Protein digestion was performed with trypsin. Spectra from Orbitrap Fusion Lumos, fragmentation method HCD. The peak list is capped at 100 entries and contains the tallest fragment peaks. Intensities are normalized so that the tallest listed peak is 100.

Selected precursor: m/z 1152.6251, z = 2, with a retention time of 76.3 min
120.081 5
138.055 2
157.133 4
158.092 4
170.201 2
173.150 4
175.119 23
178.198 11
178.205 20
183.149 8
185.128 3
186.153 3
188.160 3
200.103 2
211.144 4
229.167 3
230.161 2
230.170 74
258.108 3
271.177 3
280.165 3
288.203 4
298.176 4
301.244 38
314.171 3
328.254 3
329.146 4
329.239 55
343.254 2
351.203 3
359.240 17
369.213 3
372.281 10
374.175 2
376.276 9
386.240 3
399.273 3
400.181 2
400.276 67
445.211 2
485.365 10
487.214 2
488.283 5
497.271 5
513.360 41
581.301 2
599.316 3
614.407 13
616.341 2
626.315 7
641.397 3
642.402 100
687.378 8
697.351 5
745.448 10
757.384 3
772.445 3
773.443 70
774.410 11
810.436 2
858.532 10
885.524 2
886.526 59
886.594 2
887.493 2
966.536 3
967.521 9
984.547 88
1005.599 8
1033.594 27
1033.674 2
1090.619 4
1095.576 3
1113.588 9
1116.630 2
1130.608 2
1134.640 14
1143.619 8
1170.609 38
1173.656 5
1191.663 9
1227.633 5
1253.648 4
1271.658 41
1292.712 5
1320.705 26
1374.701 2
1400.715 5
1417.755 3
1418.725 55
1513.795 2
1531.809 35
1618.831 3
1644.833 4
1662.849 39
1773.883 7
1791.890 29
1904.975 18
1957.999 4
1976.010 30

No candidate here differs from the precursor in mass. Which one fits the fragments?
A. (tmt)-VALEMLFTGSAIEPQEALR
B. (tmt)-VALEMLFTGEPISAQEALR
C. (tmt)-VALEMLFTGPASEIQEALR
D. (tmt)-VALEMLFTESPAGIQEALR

Answer: B, (tmt)-VALEMLFTGEPISAQEALR. Matched b and y ions: 23 for A, 29 for B, 23 for C and 21 for D.

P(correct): 0.99
Explained peaks: 175.119 y1, 288.203 y2, 359.240 y3, 488.283 y4, 616.341 y5, 687.378 y6, 774.410 y7, 887.493 y8, 984.547 y9, 1113.588 y10, 1170.609 y11, 1271.658 y12, 1418.725 y13, 1531.809 y14, 1662.849 y15, 1791.890 y16, 1904.975 y17, 1976.010 y18, 329.239 b1, 400.276 b2, 513.360 b3, 642.402 b4, 773.443 b5, 886.526 b6, 1033.594 b7, 1134.640 b8, 1191.663 b9, 1320.705 b10, 1417.755 b11, 158.092 y1-NH3, 271.177 y2-NH3, 599.316 y5-NH3, 757.384 y7-NH3, 966.536 y9-H2O, 967.521 y9-NH3, 1095.576 y10-H2O, 1253.648 y12-H2O, 1400.715 y13-H2O, 1513.795 y14-H2O, 1644.833 y15-H2O, 1773.883 y16-H2O, 1957.999 y18-H2O, 1116.630 b8-H2O, 1173.656 b9-H2O, 301.244 a1, 372.281 a2, 485.365 a3, 614.407 a4, 745.448 a5, 858.532 a6, 1005.599 a7, 1292.712 a10, 1143.619 precursor-H2O^2, 157.133 int. AL-CO, 183.149 int. PI-CO, 185.128 int. AL, 200.103 int. AQ, 211.144 int. PI, 258.108 int. QE, 280.165 int. PIS-H2O, 298.176 int. PIS, 314.171 int. ALE, 329.146 int. AQE, 369.213 int. PISA, 374.175 int. LEM, 400.181 int. AQEA, 445.211 int. ALEM, 497.271 int. PISAQ, 626.315 int. PISAQE, 120.081 immonium F, 230.170 tag ion